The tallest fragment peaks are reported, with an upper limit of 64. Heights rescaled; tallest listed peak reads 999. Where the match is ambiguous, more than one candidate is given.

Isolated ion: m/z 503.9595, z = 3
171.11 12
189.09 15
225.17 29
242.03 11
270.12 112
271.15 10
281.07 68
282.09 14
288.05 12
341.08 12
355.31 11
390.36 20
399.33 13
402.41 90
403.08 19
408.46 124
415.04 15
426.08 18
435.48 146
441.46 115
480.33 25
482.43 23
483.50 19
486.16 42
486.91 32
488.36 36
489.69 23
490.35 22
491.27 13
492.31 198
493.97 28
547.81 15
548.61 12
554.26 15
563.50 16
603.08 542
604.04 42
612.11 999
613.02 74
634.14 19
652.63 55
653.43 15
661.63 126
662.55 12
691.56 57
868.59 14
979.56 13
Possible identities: {"STVPEKAPAEKKPK": "confident, 99%"}
PTMs: none
Molecular formula: C67H116N18O21
Calculated monoisotopic mass: 1508.8562 Da
Error: +0.3 ppm
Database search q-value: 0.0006
Taxon: Pisum sativum
Neutral mass: 1508.857 Da
Residues whose order the peaks leave open: S1-T2, P4-K14
Fragment annotation:
- y(11)^2, 612.11
- y(11)^3, 408.46
- y(12)^2, 661.63
- y(4)-18, 482.43
- y(7)-18^2, 390.36
- y(11)-18^2, 603.08
- y(11)-18^3, 402.41
- y(12)-18^2, 652.63
- b(3)-18, 270.12
- a(5), 486.16
- b(9)^2 or y(12)^3, 441.46

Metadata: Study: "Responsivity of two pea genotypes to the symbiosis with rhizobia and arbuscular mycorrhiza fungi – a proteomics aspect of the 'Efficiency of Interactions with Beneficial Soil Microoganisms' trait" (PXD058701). Taxonomy: Lathyrus oleraceus. The study compares root proteome responses of a highly symbiotically responsive pea genotype (k-8274) and a low-responsive genotype (k-3358) grown in non-sterile soil. Plants were left uninoculated, given mineral nitrogen, inoculated with rhizobia, or co-inoculated with rhizobia and arbuscular mycorrhizal fungi, and roots were harvested after four weeks. This deposit holds only a subset of runs (control and rhizobia plus AMF). The sample: strain: k-3358 (low responsive); material: root; treatment: non-inoculated control; time: 4 weeks growth; medium: non-sterile soil. Enzyme used for proteolysis: trypsin. MS2 spectra: CID, acquired on LTQ Orbitrap. Low-resolution MS/MS; allow 0.5 m/z on fragment masses.